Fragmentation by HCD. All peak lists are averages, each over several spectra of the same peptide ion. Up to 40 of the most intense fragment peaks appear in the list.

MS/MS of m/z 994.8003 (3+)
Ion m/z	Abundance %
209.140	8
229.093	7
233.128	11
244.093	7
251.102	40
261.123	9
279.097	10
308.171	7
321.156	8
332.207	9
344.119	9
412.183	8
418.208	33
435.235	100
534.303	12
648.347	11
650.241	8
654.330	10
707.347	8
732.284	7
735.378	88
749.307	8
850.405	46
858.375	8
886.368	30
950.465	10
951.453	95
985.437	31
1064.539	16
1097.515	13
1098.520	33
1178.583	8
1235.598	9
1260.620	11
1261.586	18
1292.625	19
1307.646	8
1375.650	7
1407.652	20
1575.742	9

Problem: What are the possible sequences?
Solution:
  DYGNEAVHVLYGTGVDGGNITN[Deamidated]SNVPYR (confidence 98%)

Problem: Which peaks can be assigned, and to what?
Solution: 229.093: internal GGN | 233.128: internal PY-CO | 244.093: internal NE | 251.102: a2 | 261.123: internal PY | 279.097: b2 | 308.171: internal AVH | 321.156: y2-NH3 | 344.119: internal DGGN | 418.208: y3-NH3 | 435.235: y3 | 534.303: y4 | 648.347: y5 | 650.241: b6 | 732.284: b7-NH3 | 735.378: y6 | 749.307: b7 | 850.405: y7 | 858.375: a8 | 886.368: b8 | 951.453: y8 | 985.437: b9 | 1064.539: y9 | 1098.520: b10 | 1178.583: y10 | 1235.598: y11 | 1261.586: b11 | 1292.625: y12 | 1407.652: y13 | 1575.742: b15

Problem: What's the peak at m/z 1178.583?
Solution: You are looking at y10 at m/z 1178.583, which corresponds to the last 10 residues (NITNSNVPYR), charge 1+.

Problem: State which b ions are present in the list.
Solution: b2, b6, b7, b8, b9, b10, b11 and b15.